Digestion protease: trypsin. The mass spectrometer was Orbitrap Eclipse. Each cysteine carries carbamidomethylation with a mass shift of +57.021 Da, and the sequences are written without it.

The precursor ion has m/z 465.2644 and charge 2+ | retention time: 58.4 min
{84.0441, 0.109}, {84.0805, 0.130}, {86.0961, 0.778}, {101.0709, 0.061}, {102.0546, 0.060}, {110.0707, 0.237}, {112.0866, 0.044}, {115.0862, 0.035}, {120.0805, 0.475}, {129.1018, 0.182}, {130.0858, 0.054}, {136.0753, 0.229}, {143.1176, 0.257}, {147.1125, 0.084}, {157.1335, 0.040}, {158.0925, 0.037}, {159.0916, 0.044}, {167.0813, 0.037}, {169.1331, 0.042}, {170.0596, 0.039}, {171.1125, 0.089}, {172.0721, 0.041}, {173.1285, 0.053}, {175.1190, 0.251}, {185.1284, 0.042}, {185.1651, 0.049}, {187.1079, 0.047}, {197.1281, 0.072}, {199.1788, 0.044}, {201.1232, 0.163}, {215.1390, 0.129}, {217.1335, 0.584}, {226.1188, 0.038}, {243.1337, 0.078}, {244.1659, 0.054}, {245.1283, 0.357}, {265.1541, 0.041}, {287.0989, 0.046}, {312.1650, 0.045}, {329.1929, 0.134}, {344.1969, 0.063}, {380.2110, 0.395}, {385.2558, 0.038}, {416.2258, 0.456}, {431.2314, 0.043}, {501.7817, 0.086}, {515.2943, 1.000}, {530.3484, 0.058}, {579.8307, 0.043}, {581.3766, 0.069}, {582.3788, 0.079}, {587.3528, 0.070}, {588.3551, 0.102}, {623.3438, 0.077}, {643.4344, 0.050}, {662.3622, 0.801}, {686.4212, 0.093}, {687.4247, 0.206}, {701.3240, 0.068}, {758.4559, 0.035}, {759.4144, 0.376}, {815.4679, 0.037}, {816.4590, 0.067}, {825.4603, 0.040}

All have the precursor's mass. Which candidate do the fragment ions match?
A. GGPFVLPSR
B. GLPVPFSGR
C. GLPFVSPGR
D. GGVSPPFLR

C, that is, GLPFVSPGR. In terms of matched b and y ions, the counts are 2 for A, 5 for B, 8 for C and 2 for D.

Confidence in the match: 99%
Ions assigned: 175.12 = y1, 329.19 = y3, 416.23 = y4, 515.29 = y5, 662.36 = y6, 759.41 = y7, 380.21 = y7^2+, 171.11 = b2, 158.09 = y1-17, 312.17 = y3-17, 143.12 = a2, 187.11 = int(VS), 217.13 = int(PF-28), 245.13 = int(PF), 344.20 = int(PFV), 431.23 = int(PFVS), 86.10 = immonium L/I, 112.09 = immonium R-17, 120.08 = immonium F